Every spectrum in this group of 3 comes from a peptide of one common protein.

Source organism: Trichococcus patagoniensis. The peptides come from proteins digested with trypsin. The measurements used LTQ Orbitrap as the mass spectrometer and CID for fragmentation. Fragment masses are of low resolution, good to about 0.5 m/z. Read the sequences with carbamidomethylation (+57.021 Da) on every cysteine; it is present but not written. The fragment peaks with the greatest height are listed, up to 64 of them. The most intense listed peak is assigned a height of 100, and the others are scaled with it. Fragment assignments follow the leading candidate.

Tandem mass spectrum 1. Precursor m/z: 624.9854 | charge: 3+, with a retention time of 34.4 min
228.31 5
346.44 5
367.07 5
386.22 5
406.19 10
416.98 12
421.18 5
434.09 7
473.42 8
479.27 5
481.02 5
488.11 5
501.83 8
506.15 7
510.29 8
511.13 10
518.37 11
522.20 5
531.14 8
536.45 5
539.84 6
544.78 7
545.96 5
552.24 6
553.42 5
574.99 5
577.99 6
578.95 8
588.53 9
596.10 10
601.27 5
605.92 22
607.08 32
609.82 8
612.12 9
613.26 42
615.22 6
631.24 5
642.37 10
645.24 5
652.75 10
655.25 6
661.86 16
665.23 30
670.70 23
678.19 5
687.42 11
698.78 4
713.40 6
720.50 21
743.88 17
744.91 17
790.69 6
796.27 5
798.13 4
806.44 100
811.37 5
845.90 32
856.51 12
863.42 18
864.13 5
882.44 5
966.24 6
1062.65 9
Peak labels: {"y(15)^2": 806.44, "y(6)": 665.23, "y(12)^2": 670.70, "y(13)^2": 720.50, "y(16)^2": 863.42, "y(12)-18^2 or b(6)": 661.86, "y(4) or b(4)-17": 416.98, "y(5)": 518.37, "b(11)-17^2 or b(11)-18^2": 596.10, "b(10)^2": 531.14, "b(4)": 434.09, "b(12)^2": 678.19}
ID: FNGDVEVKDGFFTVNGK [0.90]

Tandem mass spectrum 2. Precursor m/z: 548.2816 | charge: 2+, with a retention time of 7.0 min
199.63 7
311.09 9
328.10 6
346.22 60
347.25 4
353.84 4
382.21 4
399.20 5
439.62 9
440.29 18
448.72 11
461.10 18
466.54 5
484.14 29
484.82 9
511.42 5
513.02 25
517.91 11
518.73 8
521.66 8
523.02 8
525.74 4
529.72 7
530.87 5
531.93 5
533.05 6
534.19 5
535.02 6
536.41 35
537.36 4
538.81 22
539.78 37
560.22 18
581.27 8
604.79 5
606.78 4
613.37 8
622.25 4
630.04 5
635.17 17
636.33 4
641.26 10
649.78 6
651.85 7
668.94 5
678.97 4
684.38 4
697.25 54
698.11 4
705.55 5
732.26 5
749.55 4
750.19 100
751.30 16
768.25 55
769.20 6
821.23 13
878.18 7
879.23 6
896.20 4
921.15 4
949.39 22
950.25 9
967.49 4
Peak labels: {"b(8)": 750.19, "y(4)": 346.22, "y(8)": 768.25, "y(7)": 697.25, "b(6)": 536.41, "y(10)^2": 484.14, "y(11)^2": 513.02, "b(11)": 949.39, "y(6)": 560.22, "y(5)": 461.10, "b(7)": 635.17, "b(8) M+1": 751.30, "b(9)": 821.23, "y(9)^2": 448.72, "b(11) M+1": 950.25, "b(4)-17": 311.09, "b(10)^2 or y(9)-18^2": 439.62, "y(8) M+1": 769.20, "b(5)": 399.20, "b(8)-18": 732.26, "y(7) M+1": 698.11, "y(9)": 896.20, "b(7) M+1": 636.33, "b(6) M+1": 537.36, "y(10)": 967.49}
ID: AGAQAHVDAGAK [0.99]

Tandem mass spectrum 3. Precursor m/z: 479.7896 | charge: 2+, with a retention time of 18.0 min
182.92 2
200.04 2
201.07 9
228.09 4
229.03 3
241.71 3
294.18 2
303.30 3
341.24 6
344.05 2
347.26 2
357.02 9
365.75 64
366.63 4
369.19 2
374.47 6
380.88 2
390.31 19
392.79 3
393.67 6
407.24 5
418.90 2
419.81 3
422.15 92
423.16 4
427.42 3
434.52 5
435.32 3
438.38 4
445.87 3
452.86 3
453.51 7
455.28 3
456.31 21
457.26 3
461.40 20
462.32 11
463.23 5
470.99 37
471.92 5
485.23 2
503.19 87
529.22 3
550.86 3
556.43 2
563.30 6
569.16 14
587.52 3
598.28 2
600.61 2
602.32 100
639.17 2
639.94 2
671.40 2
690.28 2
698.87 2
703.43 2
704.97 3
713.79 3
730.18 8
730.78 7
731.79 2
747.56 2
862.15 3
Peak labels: {"y(5)": 602.32, "y(7)^2": 422.15, "y(4)": 503.19, "y(6)^2": 365.75, "precursor-18^2": 470.99, "b(4)": 456.31, "y(3)": 390.31, "b(5)": 569.16, "b(3)": 357.02, "a(2)": 201.07, "y(6)": 730.18, "y(2)": 303.30, "b(4) M+1": 457.26}
ID: DIKVLSQR [0.99]

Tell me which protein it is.
Glyceraldehyde-3-phosphate dehydrogenase (C8U37_105161, A0A2T5IN64).

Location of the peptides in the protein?
FNGDVEVKDGFFTVNGK (54-70), DIKVLSQR (71-78), AGAQAHVDAGAK (104-115).

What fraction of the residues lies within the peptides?
They account for 37 of the protein's 333 residues (11%).